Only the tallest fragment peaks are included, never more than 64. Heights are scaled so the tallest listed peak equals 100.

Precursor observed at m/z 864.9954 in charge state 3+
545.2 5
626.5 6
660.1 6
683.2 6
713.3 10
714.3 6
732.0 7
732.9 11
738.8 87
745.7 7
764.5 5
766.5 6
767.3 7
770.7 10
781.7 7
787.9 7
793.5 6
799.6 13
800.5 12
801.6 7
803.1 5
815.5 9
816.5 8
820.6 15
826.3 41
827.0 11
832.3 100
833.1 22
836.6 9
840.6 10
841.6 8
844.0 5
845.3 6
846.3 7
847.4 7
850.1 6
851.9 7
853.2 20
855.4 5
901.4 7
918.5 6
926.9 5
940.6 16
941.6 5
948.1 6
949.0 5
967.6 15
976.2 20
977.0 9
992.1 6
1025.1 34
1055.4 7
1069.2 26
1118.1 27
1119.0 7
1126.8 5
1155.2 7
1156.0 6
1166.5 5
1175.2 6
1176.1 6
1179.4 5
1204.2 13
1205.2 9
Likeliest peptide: ADGDWDDQEVLDY[+79.9663]FS[+79.9663]DKESAK (0.65); or ADGDWDDQEVLDYFS[+79.9663]DKES[+79.9663]AK (0.20); or ADGDWDDQEVLDY[+79.9663]FSDKES[+79.9663]AK (0.10)
The fragments leave the site open.
Species: Mus musculus
Fragment ions (first sequence): 1025.1 is y16^2+, 1118.1 is y17^2+, 1204.2 is y19^2+, 545.2 is b5, 660.1 is b6, 826.3 is y7-H2O, 918.5 is y15-H3PO4^2+, 976.2 is y16-H3PO4^2+, 1069.2 is y17-H3PO4^2+, 967.6 is y15^2+ or b16-H3PO4^2+, 832.3 is precursor-H3PO4^3+

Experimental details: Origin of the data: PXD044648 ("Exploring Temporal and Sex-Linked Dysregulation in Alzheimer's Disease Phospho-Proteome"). Taxonomy: Mus musculus. The peptides come from proteins digested with trypsin. Data were collected with CID fragmentation on LTQ Orbitrap Elite. MS2 resolution: low (0.5 m/z tolerance).